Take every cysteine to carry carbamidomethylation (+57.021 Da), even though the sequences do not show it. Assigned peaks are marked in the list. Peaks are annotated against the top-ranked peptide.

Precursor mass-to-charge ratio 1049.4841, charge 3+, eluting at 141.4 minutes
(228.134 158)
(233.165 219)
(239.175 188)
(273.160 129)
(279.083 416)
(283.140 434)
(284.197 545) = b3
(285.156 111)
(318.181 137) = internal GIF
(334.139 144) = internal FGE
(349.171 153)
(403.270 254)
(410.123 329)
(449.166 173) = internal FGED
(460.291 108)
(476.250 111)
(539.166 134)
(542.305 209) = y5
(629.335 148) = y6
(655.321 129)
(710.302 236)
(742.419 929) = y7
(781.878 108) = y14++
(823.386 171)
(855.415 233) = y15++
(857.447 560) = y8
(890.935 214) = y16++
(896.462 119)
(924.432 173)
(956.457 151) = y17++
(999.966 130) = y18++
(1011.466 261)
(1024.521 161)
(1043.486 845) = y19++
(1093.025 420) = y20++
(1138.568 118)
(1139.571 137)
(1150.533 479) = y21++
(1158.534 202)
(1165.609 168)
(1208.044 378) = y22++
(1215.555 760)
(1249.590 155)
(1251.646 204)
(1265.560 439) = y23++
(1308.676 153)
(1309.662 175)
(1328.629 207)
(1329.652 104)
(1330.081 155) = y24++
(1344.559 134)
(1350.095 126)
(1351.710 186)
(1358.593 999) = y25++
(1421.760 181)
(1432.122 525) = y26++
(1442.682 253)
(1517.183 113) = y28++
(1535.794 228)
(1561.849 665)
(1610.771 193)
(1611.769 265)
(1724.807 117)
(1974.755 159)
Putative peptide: IGIFGEDDDVSSMAFTGREFDDLSPAAQR
Conf.: confident, 99%
Chemical formula: C135H204N36O49S | Theoretical neutral mass: 3145.4299 Da | Precursor error: +0.2 ppm | Intensity explained: 47% | Bonds covered: 18 of 28 | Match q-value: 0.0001 | From protein: Sarcoplasmic/endoplasmic reticulum calcium ATPase 2 (ATP2A2, A0A671UJP1) | Organism: Sparus aurata | Residues whose order the peaks leave open: G2-I3, T16-D21, P25-R29
Probable co-eluting peptide: FQEHLQLQNLGINPANIGFSTLTMESDK, charge 3, m/z 1049.19; its peaks: 349.17 y3, 655.32 b5, 710.30 y6, 823.39 y7, 896.46 b7, 924.43 y8, 1011.47 y9, 1024.52 b8, 1138.57 b9, 1158.53 y10, 1215.56 y11, 1251.65 b10, 1308.68 b11, 1421.76 b12, 1442.68 y13, 1535.79 b13, 1610.77 y15, 1724.81 y16

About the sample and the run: The sample was prepared from Sparus aurata. Label-free shotgun proteomics of gilthead seabream liver to characterise the hepatic stress response. Three separate trials (overcrowding, repeated net handling with air exposure, and hypoxia) each compared a control group with a challenged group in triplicate tanks, with two fish sampled per tank. Conditions of this sample: material: liver; trial: net handling; time: 45 days. Proteolysis was carried out with trypsin. The measurements were made on Q Exactive.